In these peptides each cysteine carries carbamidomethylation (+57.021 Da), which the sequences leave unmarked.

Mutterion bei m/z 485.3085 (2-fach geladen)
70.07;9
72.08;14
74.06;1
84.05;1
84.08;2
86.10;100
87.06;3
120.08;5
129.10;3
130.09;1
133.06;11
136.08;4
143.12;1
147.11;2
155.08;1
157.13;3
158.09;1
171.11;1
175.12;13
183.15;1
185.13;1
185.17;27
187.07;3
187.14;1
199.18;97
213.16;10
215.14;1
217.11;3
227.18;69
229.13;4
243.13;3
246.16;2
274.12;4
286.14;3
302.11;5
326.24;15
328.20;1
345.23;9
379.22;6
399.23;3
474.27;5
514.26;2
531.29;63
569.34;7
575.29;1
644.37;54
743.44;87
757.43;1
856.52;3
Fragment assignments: 175.12 (y1 +R) | 246.16 (y2 +A) | 345.23 (y3 +V) | 474.27 (y4 +E) | 531.29 (y5 +G) | 644.37 (y6 +I) | 743.44 (y7 +V) | 856.52 (y8 +I) | 227.18 (b2 +LI) | 326.24 (b3 +V) | 158.09 (y1-NH3) | 229.13 (y2-NH3) | 328.20 (y3-NH3) | 514.26 (y5-NH3) | 199.18 (a2) | 143.12 (internal IG-CO) | 171.11 (internal IG) | 185.17 (internal IV-CO) | 187.07 (internal GE) | 213.16 (internal IV) | 286.14 (internal GEV) | 399.23 (internal VIGE) | 72.08 (Imm-V) | 84.05 (Imm-E-H2O) | 86.10 (Imm-L/I)
Proposed sequence: LIVIGEVAR 0.99
Modifications: none
Elemental formula: C44H80N12O12
Matched intensity: 88%
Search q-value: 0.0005
From protein: Nitrite reductase [NAD(P)H] (SMACR_03842, A0A8S9A529)
Protein positions: 456-464
Species: Sordaria macrospora
Stretches of unproven order: none

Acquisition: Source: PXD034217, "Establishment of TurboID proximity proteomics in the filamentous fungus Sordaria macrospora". The specimen is from Sordaria macrospora. Mycelium ground in liquid nitrogen, lysed, SDS-denatured; biotinylated proteins enriched on Strep-Tactin Sepharose, short SDS-PAGE, in-gel trypsin digest, C18 StageTips; nanoLC C18 50 cm, Q Exactive HF, HCD, label-free quantification (MaxQuant). Sample conditions: material: mycelium; medium: Sordaria Westergaard's medium with 50 nM biotin and 40 mg/L arginine; time: 4 days growth; treatment: biotin boost 10 µM, 30 min; extract: biotin affinity purification (Strep-Tactin). The digesting enzyme was trypsin. Instrument for these spectra: Q Exactive HF. The software merged each recognised isotope cluster into one peak at charge 1.